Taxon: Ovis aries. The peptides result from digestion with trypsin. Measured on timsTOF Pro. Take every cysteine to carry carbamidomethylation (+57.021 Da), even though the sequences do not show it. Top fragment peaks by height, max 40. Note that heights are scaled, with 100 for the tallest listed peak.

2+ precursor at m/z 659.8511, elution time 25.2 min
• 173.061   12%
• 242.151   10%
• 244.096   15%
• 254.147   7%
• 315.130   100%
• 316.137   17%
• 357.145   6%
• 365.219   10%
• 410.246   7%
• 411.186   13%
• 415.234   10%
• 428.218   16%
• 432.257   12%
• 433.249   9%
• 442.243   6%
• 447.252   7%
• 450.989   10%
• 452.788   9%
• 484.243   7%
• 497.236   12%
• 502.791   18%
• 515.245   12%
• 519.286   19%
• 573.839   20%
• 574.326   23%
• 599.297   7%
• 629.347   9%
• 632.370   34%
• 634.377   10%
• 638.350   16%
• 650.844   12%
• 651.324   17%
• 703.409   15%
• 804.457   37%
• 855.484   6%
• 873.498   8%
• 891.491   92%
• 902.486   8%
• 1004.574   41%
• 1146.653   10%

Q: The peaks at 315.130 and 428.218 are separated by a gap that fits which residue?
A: A gap of 113.088 fits leucine or isoleucine (L/I), residue mass 113.084.

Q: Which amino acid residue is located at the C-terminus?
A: Residue: arginine (R).

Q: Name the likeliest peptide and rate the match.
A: {"(carb)-EAALSTALSEKR": "90%"}

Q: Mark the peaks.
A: 432.257 (y3), 519.286 (y4), 632.370 (y5), 703.409 (y6), 804.457 (y7), 891.491 (y8), 1004.574 (y9), 502.791 (y9(2+)), 1146.653 (y11), 244.096 (b2), 315.130 (b3), 428.218 (b4), 515.245 (b5), 415.234 (y3-17), 497.236 (b5-18), 650.844 (precursor-18(2+))

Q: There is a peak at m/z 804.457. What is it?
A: m/z 804.457 represents y7, namely the last 7 residues (TALSEKR), charge 1+.

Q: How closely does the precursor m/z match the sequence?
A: Against the calculated m/z of 659.8517, the error is -0.9 ppm.